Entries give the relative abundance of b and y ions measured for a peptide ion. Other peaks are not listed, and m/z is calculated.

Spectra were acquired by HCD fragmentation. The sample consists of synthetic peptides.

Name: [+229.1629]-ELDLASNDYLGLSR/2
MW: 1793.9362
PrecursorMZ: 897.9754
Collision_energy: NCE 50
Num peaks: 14
175.119 37 y1
262.151 10 y2
359.213 64 b1
375.235 3 y3
432.257 7 y4
472.297 15 b2
545.341 4 y5
587.324 100 b3
700.408 23 b4
708.404 11 y6
771.445 11 b5
858.477 3 b6
1087.547 4 b8
1208.627 1 y11

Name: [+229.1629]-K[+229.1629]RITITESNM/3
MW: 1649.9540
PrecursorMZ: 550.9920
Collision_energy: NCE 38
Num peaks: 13
150.058 63 y1
264.101 15 y2
294.218 2 b1++
351.133 3 y3
372.268 11 b2++
428.810 4 b3++
479.334 21 b4++
535.876 19 b5++
586.400 35 b6++
587.428 5 b1
650.921 100 b7++
694.437 44 b8++
751.459 54 b9++

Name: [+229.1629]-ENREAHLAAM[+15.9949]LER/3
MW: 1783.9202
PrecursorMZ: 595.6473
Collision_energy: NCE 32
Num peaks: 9
175.119 100 y1
483.751 75 b6++
540.293 50 b7++
575.812 50 b8++
611.331 50 b9++
684.848 50 b10++
706.355 25 y6
741.390 25 b11++
805.912 50 b12++

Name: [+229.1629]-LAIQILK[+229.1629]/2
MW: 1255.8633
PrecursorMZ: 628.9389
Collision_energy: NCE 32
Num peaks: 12
343.254 100 b1
376.276 94 y1
414.291 90 b2
489.360 86 y2
527.375 78 b3
602.444 52 y3
655.434 81 b4
730.502 73 y4
768.518 61 b5
843.586 48 y5
881.602 35 b6
914.624 94 y6

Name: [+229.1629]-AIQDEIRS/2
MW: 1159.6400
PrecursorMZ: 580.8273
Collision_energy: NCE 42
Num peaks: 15
106.050 2 y1
262.151 12 y2
301.207 44 b1
310.156 4 y5++
375.235 68 y3
414.291 44 b2
504.278 50 y4
528.306 8 b7++
542.350 27 b3
619.305 7 y5
657.377 100 b4
747.363 9 y6
786.419 64 b5
860.447 14 y7
899.504 10 b6

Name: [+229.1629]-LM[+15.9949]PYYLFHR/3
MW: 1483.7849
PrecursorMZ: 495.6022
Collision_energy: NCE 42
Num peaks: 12
156.593 2 y2++
175.119 41 y1
230.127 2 y3++
312.178 14 y2
343.254 96 b1
459.246 26 y3
490.290 100 b2
572.330 24 y4
587.342 1 b3
735.394 22 y5
750.406 4 b4
898.457 2 y6